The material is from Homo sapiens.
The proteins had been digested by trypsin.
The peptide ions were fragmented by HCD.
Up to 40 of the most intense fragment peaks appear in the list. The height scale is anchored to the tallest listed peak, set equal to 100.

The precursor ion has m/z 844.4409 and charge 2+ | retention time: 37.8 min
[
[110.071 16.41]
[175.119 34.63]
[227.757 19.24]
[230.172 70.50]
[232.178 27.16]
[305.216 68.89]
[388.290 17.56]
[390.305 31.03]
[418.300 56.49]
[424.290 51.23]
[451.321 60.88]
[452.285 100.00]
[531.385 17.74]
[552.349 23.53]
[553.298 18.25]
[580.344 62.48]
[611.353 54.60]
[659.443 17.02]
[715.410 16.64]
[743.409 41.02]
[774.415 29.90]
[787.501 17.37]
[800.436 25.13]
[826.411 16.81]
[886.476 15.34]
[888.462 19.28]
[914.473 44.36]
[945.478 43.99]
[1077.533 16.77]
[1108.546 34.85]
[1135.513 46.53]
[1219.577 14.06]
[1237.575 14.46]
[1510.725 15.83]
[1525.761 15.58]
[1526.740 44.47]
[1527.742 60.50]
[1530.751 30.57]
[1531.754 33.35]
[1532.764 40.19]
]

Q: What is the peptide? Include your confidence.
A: (+304.21)-FQYGNYC(+57.02)K(+304.21)
Confidence: very strong

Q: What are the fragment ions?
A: 452.285 -> b1, 305.216 -> cleaved tag, 580.344 -> b2, 451.321 -> y1, 611.353 -> y2, 424.290 -> a1, 914.473 -> b5, 945.478 -> y5, 743.409 -> b3, 1108.546 -> y6, 774.415 -> y3, 800.436 -> b4, 552.349 -> a2, 888.462 -> y4, 1077.533 -> b6, 715.410 -> a3, 886.476 -> a5, 1237.575 -> b7, 1219.577 -> y7-NH3

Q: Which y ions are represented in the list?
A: y1, y2, y3, y4, y5 and y6.

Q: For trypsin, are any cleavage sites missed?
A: It has none.